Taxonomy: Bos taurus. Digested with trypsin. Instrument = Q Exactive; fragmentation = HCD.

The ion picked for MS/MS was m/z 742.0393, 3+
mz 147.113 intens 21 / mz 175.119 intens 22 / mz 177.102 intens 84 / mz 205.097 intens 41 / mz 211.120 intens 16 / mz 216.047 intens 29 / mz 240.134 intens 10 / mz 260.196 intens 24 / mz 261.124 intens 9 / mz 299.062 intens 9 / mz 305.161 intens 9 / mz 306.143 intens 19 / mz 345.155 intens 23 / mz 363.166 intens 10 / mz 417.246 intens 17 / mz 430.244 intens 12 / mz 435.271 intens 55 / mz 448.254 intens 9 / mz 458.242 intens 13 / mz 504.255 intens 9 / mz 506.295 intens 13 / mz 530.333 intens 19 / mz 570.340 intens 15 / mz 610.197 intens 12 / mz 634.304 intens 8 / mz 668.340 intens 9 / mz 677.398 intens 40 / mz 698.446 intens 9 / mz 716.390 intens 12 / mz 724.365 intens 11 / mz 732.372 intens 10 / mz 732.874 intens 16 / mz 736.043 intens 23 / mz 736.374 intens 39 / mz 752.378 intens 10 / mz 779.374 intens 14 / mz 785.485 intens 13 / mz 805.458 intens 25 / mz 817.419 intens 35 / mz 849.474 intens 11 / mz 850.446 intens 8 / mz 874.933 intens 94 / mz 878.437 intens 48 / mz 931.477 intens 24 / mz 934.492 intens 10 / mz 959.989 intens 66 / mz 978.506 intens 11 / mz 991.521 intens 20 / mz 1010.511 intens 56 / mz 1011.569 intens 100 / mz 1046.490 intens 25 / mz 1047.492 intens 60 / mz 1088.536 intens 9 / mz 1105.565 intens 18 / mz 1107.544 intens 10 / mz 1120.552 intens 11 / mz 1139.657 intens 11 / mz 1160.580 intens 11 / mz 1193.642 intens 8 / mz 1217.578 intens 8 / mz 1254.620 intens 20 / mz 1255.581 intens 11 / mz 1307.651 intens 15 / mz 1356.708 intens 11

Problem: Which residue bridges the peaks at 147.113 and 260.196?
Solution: The difference is 113.083, which corresponds to leucine or isoleucine (L/I), residue mass 113.084.

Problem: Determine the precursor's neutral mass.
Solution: 2223.096 Da, i.e. (m/z − 1.00728) × 3.

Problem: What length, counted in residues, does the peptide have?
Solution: It contains 20 residues.

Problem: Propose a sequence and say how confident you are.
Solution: GFTGIDSDYEKPESPELVLK
Match confidence: almost certain

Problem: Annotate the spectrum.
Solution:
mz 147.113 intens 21 y1 / mz 175.119 intens 22 none / mz 177.102 intens 84 a2 / mz 205.097 intens 41 b2 / mz 211.120 intens 16 none / mz 216.047 intens 29 none / mz 240.134 intens 10 none / mz 260.196 intens 24 y2 / mz 261.124 intens 9 none / mz 299.062 intens 9 none / mz 305.161 intens 9 none / mz 306.143 intens 19 b3 / mz 345.155 intens 23 b4-H2O / mz 363.166 intens 10 b4 / mz 417.246 intens 17 none / mz 430.244 intens 12 none / mz 435.271 intens 55 none / mz 448.254 intens 9 none / mz 458.242 intens 13 b5-H2O / mz 504.255 intens 9 none / mz 506.295 intens 13 y9²⁺ / mz 530.333 intens 19 none / mz 570.340 intens 15 y10²⁺ / mz 610.197 intens 12 none / mz 634.304 intens 8 none / mz 668.340 intens 9 none / mz 677.398 intens 40 none / mz 698.446 intens 9 y6 / mz 716.390 intens 12 y12²⁺ / mz 724.365 intens 11 none / mz 732.372 intens 10 none / mz 732.874 intens 16 none / mz 736.043 intens 23 precursor-H2O³⁺ / mz 736.374 intens 39 precursor-H2O³⁺ isotope / mz 752.378 intens 10 none / mz 779.374 intens 14 none / mz 785.485 intens 13 y7 / mz 805.458 intens 25 none / mz 817.419 intens 35 y14²⁺ / mz 849.474 intens 11 none / mz 850.446 intens 8 none / mz 874.933 intens 94 y15²⁺ / mz 878.437 intens 48 none / mz 931.477 intens 24 y16²⁺ / mz 934.492 intens 10 none / mz 959.989 intens 66 y17²⁺ / mz 978.506 intens 11 none / mz 991.521 intens 20 none / mz 1010.511 intens 56 y18²⁺ / mz 1011.569 intens 100 y9 / mz 1046.490 intens 25 none / mz 1047.492 intens 60 none / mz 1088.536 intens 9 none / mz 1105.565 intens 18 none / mz 1107.544 intens 10 none / mz 1120.552 intens 11 none / mz 1139.657 intens 11 y10 / mz 1160.580 intens 11 none / mz 1193.642 intens 8 none / mz 1217.578 intens 8 none / mz 1254.620 intens 20 none / mz 1255.581 intens 11 none / mz 1307.651 intens 15 none / mz 1356.708 intens 11 none

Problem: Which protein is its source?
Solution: 3'-phosphoadenosine 5'-phosphosulfate synthase 2 (PAPSS2, A0AAA9SQ55), residues 175 to 194.

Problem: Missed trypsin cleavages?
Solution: It has none.

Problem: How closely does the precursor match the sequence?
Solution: Calculation gives m/z 742.0388, hence an error of +0.6 ppm.